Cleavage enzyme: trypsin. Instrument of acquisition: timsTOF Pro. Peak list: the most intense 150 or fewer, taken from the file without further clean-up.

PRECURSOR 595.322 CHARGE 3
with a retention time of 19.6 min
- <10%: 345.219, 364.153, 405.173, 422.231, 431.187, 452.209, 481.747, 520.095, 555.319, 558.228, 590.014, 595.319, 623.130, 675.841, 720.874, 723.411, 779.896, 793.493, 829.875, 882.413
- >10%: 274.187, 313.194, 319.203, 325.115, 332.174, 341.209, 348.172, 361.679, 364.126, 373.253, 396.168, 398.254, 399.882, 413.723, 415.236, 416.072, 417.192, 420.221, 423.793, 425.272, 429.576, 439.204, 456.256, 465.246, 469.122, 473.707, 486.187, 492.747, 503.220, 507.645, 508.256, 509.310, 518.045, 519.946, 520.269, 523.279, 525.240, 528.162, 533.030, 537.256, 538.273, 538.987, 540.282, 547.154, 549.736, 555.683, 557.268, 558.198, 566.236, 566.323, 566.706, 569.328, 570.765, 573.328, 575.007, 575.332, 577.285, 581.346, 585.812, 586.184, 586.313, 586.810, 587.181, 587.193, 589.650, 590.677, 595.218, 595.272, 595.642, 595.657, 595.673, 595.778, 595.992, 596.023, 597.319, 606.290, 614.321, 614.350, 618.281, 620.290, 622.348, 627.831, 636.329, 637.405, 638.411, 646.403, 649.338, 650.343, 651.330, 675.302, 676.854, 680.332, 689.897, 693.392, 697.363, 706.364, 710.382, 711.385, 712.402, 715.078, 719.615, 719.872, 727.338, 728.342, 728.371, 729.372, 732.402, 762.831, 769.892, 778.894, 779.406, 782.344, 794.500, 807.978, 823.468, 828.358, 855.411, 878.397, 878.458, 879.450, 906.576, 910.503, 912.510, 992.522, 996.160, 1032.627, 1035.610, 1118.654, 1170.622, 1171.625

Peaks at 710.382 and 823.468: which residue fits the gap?
The two peaks differ by 113.086; this matches leucine or isoleucine (L/I), residue mass 113.084.

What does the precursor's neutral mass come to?
Subtract 1.00728 from the m/z and multiply the result by 3: 1782.944 Da.

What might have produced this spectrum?
KVTPSTPYSLHEVAVR
Conf.: 98%
Other possibilities: -

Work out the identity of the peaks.
274.19  y2
345.22  y3
573.33  y5
710.38  y6
823.47  y7
910.50  y8
1170.62  y10
585.81  y10++
636.33  y11++
728.37  y13++
778.89  y14++
614.35  b6
555.32  y5-H2O
577.29  y10-NH3++
627.83  y11-NH3++
719.87  y13-NH3++
769.89  y14-H2O++
597.32  b6-NH3
693.39  b7-H2O
589.65  prec-NH3+++
595.32  prec+++
586.31  y10++ 13C
586.81  y10++ 13C2
711.39  y6 13C
1171.63  y10 13C

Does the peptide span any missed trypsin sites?
Cleavage was missed after K1, for a total of 1.